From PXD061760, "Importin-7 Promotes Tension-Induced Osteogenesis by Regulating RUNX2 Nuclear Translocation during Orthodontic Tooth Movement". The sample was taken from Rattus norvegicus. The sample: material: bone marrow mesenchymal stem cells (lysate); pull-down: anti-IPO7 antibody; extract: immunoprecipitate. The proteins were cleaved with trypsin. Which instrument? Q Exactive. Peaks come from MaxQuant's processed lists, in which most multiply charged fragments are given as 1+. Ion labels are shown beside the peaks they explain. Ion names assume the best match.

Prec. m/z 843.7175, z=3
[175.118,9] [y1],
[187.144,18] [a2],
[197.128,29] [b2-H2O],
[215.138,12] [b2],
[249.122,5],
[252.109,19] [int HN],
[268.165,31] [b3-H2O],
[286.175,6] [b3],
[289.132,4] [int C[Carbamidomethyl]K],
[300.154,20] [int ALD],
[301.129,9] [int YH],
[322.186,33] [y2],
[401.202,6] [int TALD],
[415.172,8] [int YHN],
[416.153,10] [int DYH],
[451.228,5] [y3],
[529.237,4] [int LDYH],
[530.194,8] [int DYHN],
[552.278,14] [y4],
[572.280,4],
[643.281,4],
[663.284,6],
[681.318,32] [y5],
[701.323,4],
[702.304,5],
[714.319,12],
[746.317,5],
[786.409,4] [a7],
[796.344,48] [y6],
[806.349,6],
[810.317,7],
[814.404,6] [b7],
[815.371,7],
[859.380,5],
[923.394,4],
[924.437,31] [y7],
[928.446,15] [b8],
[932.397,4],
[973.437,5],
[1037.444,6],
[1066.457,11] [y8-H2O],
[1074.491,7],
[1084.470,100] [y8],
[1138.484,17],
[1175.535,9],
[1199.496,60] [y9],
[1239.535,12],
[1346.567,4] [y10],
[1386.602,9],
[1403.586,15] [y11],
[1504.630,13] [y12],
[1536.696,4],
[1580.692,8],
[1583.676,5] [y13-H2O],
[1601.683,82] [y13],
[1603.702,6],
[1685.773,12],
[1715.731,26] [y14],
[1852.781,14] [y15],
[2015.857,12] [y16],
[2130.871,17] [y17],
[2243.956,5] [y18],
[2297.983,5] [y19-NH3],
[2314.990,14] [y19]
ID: LTALDYHNPTGFN[Deamidated]C[Carbamidomethyl]KDETEFR, confident, 99%
PTMs: deamidation on N13 and carbamidomethylation on C14; Formula: C110H161N29O38S; Calculated monoisotopic mass: 2528.1278 Da; Precursor error: +1.1 ppm; Share of listed intensity explained: 81%; Bond coverage: 19 of 20; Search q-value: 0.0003; Precursor neutral mass: 2528.131 Da